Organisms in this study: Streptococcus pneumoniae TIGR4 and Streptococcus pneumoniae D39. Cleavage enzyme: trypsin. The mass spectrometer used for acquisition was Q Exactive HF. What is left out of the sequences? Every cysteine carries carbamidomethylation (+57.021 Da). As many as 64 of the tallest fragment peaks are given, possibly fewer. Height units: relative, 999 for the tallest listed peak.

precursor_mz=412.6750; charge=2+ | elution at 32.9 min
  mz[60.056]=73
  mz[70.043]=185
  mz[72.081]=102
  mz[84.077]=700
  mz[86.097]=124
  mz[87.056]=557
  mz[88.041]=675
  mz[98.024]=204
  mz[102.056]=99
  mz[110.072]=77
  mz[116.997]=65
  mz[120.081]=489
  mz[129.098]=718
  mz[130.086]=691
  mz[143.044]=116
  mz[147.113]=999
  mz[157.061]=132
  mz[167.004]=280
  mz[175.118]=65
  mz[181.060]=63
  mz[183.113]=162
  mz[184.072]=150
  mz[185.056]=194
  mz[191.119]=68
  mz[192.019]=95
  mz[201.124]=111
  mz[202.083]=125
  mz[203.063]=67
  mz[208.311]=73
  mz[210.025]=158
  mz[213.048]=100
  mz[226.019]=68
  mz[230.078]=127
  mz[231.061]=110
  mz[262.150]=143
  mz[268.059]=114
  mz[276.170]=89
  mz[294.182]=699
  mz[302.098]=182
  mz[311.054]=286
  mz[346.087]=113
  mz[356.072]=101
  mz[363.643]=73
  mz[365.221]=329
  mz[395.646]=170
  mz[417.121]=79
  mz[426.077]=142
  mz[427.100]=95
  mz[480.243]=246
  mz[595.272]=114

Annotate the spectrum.
147.113,y1
294.182,y2
130.086,y1-NH3
87.056,a1
120.081,immonium F
365.221,y3
480.243,y4
302.098,DDA internal
230.078,b2
202.083,a2
595.272,y5
346.087,DDD internal
231.061,DD internal
213.048,b2-NH3
276.170,y2-H2O

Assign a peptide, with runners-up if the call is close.
NDDDAFK
Estimated confidence: very strong, 99%
Other possibilities: n/a